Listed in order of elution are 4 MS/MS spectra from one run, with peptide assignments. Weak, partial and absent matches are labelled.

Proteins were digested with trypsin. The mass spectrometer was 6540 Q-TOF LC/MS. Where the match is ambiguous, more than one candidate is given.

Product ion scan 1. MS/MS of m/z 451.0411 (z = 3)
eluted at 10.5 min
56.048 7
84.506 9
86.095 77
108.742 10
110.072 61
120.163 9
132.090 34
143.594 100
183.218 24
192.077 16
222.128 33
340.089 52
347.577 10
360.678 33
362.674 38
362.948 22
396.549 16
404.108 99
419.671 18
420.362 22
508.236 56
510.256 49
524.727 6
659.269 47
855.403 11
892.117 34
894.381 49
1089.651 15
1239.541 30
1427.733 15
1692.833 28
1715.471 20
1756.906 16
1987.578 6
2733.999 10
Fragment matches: none
Peptide call: no peptide assigned

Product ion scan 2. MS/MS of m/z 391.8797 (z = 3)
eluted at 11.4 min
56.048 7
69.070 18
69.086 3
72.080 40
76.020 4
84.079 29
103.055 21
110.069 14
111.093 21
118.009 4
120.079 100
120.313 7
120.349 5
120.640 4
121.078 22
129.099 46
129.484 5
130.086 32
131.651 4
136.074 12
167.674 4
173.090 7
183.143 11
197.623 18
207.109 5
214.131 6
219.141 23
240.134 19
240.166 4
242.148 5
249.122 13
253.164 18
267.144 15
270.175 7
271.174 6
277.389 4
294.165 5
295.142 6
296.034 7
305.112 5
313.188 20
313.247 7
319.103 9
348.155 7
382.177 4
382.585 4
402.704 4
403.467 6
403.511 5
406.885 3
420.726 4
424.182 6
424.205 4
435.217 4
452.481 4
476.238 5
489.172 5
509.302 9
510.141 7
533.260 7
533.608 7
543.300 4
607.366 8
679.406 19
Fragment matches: none
Peptide call: not identified

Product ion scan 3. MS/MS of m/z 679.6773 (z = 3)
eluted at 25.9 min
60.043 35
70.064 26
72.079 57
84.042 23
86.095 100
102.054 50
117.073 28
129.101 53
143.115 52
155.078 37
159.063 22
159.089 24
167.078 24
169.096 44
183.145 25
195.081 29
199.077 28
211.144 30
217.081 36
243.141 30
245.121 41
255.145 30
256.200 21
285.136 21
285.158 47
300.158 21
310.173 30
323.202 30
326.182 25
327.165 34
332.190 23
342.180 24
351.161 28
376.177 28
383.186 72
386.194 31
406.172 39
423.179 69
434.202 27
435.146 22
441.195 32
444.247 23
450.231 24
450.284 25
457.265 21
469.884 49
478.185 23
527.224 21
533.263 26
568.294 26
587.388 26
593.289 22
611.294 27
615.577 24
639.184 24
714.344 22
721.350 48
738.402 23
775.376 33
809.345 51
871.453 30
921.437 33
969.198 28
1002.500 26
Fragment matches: none
Peptide call: no confident match

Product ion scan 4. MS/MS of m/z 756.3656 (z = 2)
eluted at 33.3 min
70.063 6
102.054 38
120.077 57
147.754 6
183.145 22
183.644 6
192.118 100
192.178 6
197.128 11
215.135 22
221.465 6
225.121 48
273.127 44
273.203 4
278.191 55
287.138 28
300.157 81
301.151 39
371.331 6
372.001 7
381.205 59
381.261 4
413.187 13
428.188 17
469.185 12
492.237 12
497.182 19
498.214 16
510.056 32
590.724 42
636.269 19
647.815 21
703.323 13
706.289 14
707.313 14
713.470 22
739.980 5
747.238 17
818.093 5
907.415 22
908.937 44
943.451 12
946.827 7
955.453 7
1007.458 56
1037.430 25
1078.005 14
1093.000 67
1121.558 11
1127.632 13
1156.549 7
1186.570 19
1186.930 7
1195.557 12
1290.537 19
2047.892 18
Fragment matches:
y9	943.451
y11 +RS	1186.570
b9	955.453
Peptide call: THSRSGTLDSGHTR (0.60)